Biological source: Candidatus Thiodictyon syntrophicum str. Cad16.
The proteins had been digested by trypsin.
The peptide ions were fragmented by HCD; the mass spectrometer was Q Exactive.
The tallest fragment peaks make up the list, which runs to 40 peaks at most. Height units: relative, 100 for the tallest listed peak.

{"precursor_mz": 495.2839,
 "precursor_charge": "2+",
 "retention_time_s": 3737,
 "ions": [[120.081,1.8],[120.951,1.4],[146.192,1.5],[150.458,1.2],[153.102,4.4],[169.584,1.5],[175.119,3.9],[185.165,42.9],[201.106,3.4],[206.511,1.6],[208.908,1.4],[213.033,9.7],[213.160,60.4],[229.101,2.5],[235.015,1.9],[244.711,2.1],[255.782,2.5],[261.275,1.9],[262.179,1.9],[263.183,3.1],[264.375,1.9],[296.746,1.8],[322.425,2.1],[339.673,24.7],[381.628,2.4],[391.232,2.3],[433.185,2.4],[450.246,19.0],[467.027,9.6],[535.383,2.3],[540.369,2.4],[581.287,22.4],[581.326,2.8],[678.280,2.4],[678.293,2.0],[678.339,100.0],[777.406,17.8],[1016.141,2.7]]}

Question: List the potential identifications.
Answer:
* VLVPMGFAR: almost certain

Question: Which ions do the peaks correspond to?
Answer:
ion	m/z
y1	175.119
y4	450.246
y5	581.287
y6	678.339
y6++	339.673
y7	777.406
b2	213.160
a2	185.165
int. PM-CO	201.106
int. PM	229.101
immonium F	120.081

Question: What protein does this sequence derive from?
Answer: Photosynthetic reaction center subunit H (THSYN_31405, A0A2K8UJT6), residues 188 to 196.

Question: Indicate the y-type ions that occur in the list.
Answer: y1, y4, y5, y6 and y7.

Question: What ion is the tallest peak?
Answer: Identity of m/z 678.339: y6 - the last 6 residues (PMGFAR), charge 1+.

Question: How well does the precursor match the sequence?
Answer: The calculated m/z equals 495.2837; accordingly, the error equals +0.4 ppm.